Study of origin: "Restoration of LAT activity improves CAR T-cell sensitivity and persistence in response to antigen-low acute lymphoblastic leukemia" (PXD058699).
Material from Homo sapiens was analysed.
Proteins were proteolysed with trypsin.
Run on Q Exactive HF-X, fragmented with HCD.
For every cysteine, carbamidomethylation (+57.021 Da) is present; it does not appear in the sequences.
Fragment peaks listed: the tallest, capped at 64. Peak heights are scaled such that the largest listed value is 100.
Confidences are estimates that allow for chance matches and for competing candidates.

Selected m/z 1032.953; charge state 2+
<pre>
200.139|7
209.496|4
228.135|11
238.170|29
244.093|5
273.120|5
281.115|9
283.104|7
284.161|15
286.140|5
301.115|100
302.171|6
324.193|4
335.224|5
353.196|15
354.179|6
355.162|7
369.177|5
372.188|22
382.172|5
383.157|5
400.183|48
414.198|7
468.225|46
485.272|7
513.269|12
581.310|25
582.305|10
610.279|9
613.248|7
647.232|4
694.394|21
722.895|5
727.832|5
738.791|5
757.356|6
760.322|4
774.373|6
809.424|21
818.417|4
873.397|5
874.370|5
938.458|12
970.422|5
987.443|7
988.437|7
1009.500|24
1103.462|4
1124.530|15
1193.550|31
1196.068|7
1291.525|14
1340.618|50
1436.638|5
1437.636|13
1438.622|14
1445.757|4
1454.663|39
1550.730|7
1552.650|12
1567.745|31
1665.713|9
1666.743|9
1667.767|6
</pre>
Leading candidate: GDQVLNFS(ph)DAEDLIDDSK(+4)
Certainty: 99%
Modifications: phosphorylation on S8 and a SILAC label on K18 | Chemical formula: C83H126[2H]4N21O38P | Calculated monoisotopic mass: 2063.8874 Da | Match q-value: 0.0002 | Source protein: Microspherule protein 1 (MCRS1, Q96EZ8) | Position in protein: 275-292 | Order taken from the database: G1-Q3, N6-F7, S17-K18
Ions assigned: 301.115: b(3), 1340.618: y(12)-H3PO4, 400.183: b(4), 468.225: y(4), 1454.663: y(13)-H3PO4, 1193.550: y(11)-H3PO4, 1567.745: y(14)-H3PO4, 238.170: y(2), 581.310: y(5), 1009.500: y(9), 372.188: a(4), 694.394: y(6), 809.424: y(7), 1124.530: y(10), 353.196: y(3), 1291.525: y(11), 1552.650: y(13), 938.458: y(8), 513.269: b(5), 228.135: internal QV, 1665.713: y(14), 610.279: b(6)-NH3, 200.139: internal QV-CO, 485.272: a(5), 283.104: b(3)-H2O, 774.373: b(7), 757.356: b(7)-NH3, 273.120: a(3), 383.157: b(4)-NH3, 727.832: y(13)-H3PO4++, 382.172: b(4)-H2O, 244.093: internal DQ